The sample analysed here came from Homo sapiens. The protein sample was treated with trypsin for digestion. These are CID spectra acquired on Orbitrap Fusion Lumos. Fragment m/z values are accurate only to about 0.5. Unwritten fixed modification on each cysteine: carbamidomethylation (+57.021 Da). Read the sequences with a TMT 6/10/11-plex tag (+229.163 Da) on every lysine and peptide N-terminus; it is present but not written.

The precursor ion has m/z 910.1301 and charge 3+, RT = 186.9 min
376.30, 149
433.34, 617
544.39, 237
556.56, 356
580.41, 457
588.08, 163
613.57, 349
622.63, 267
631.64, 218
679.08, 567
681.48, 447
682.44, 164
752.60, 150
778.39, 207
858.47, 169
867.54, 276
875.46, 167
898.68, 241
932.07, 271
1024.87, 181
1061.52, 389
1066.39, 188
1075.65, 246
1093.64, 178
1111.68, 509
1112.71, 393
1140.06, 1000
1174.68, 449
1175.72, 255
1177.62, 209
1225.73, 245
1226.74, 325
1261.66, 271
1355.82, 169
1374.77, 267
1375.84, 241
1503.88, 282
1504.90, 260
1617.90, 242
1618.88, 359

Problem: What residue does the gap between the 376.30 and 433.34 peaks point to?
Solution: Gap 57.04: glycine (G), residue mass 57.02.

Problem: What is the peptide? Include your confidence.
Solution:
1. GTGVSEDGELSIENPFGETFGK | 0.99

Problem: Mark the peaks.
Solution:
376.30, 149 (y1)
433.34, 617 (y2)
544.39, 237 (b4)
556.56, 356 (y8++)
580.41, 457 (y3)
588.08, 163 (b10++)
613.57, 349 (y9++)
622.63, 267 (b11-H2O++)
631.64, 218 (b11++)
679.08, 567 (b12-H2O++)
681.48, 447 (y4)
682.44, 164 (y4 iso1)
752.60, 150 (b13++)
778.39, 207 (y12++)
858.47, 169 (none)
867.54, 276 (y6)
875.46, 167 (b7)
898.68, 241 (none)
932.07, 271 (none)
1024.87, 181 (b18++)
1061.52, 389 (b9)
1066.39, 188 (none)
1075.65, 246 (none)
1093.64, 178 (none)
1111.68, 509 (y8)
1112.71, 393 (y8 iso1)
1140.06, 1000 (none)
1174.68, 449 (b10)
1175.72, 255 (b10 iso1)
1177.62, 209 (none)
1225.73, 245 (y9)
1226.74, 325 (none)
1261.66, 271 (b11)
1355.82, 169 (none)
1374.77, 267 (b12)
1375.84, 241 (b12 iso1)
1503.88, 282 (b13)
1504.90, 260 (b13 iso1)
1617.90, 242 (b14)
1618.88, 359 (none)

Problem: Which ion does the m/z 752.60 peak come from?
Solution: The peak at m/z 752.60 belongs to b13++, i.e. the first 13 residues (GTGVSEDGELSIE), charge 2+.

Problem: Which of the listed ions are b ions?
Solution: b4, b7, b9, b10, b11, b12, b13, b14 and b18.

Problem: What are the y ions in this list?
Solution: y1, y2, y3, y4, y6, y8, y9 and y12.

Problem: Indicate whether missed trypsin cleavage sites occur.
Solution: The peptide contains none.